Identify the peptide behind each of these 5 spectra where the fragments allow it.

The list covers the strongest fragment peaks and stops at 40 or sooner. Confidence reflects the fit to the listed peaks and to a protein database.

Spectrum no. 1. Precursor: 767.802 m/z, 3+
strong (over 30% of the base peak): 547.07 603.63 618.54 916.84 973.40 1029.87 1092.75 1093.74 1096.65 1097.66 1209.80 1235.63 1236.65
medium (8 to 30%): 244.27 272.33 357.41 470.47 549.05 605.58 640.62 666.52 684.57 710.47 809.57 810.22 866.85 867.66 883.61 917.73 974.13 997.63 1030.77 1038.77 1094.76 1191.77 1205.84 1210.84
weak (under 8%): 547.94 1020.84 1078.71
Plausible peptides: unidentified

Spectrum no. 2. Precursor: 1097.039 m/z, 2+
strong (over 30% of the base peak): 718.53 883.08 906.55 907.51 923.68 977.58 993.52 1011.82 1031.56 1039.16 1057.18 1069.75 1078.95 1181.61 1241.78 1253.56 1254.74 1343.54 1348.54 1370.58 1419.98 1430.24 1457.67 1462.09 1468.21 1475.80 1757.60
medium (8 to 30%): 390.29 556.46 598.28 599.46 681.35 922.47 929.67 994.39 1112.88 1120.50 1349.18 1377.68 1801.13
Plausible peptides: no reliable match

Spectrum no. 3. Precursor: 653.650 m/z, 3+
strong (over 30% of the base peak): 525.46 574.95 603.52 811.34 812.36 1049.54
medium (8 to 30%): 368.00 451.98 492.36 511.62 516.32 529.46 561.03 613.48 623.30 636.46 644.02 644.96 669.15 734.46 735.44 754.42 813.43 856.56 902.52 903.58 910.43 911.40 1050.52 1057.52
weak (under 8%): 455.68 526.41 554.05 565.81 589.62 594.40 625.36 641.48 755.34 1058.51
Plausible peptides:
* PTIGHLDPAFVGMMDETK, 90%
Ions assigned: 368.00 is b(7)^2; 451.98 is b(9)^2; 455.68 is y(8)^2; 492.36 is y(4); 516.32 is b(10)-H2O^2; 525.46 is b(10)^2; 529.46 is y(9)^2; 565.81 is b(11)-H2O^2; 574.95 is b(11)^2; 594.40 is b(12)-H2O^2; 603.52 is b(12)^2; 613.48 is y(11)^2; 623.30 is y(5); 669.15 is b(13)^2; 734.46 is b(7); 735.44 is b(7) iso1; 754.42 is y(6); 755.34 is y(6) iso1; 811.34 is y(7); 812.36 is y(7) iso1; 856.56 is b(16)^2; 902.52 is b(9); 903.58 is b(9) iso1; 910.43 is y(8); 911.40 is y(8) iso1; 1049.54 is b(10); 1050.52 is b(10) iso1; 1057.52 is y(9)

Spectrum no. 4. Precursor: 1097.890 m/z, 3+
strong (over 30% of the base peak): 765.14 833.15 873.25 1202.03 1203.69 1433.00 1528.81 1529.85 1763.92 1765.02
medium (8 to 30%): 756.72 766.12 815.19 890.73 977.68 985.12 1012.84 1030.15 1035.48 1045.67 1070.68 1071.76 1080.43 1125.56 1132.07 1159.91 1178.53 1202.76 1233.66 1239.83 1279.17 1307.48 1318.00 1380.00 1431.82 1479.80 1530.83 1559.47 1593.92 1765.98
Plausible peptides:
* AVDAALGNAHITVN[+0.9840]MNAVPNDPQSPFITSGIR, 50%
* AVDAALGNAHITVNMN[+0.9840]AVPNDPQSPFITSGIR, 25%
* AVDAALGN[+0.9840]AHITVNMNAVPNDPQSPFITSGIR, 10%
* something unlisted, 15%
Too few site-determining ions to place the modification firmly.
Ions assigned, assuming the first: 765.14 is y(14)^2; 833.15 is b(17)^2; 890.73 is y(8); 977.68 is y(9); 1030.15 is y(19)^2; 1045.67 is b(21)^2; 1070.68 is y(20)-H2O^2; 1202.03 is b(24)^2; 1202.76 is y(11); 1233.66 is b(13); 1318.00 is y(12); 1431.82 is y(13); 1433.00 is y(27)^2; 1479.80 is b(15); 1528.81 is y(14); 1529.85 is y(14) iso1; 1559.47 is b(31)^2; 1593.92 is b(16); 1763.92 is b(18); 1765.02 is b(18) iso1

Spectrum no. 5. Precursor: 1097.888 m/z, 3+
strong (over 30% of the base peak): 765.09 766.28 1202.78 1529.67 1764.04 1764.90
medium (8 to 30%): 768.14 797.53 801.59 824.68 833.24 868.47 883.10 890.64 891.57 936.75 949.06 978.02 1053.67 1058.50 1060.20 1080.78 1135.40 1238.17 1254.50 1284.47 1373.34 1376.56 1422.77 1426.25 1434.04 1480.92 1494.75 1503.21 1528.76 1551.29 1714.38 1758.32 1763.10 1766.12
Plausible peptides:
* AVDAALGN[+0.9840]AHITVNMNAVPNDPQSPFITSGIR, 55%
* AVDAALGNAHITVN[+0.9840]MNAVPNDPQSPFITSGIR, 10%
* AVDAALGNAHITVNMN[+0.9840]AVPNDPQSPFITSGIR, 10%
* something unlisted, 25%
Too few site-determining ions to place the modification firmly.
Ions assigned, assuming the first: 765.09 is y(14)^2; 797.53 is b(16)^2; 833.24 is b(17)^2; 890.64 is y(8); 891.57 is y(8) iso1; 1202.78 is y(11); 1376.56 is y(26)^2; 1503.21 is b(30)^2; 1528.76 is y(14); 1764.04 is b(18); 1764.90 is b(18) iso1

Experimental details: Species in the dataset: Bathymodiolus thermophilus and Bathymodiolus azoricus. Conditions of this sample: material: gill tissue. The sample was digested using trypsin. The fragment scans are low resolution (about ±0.5 m/z).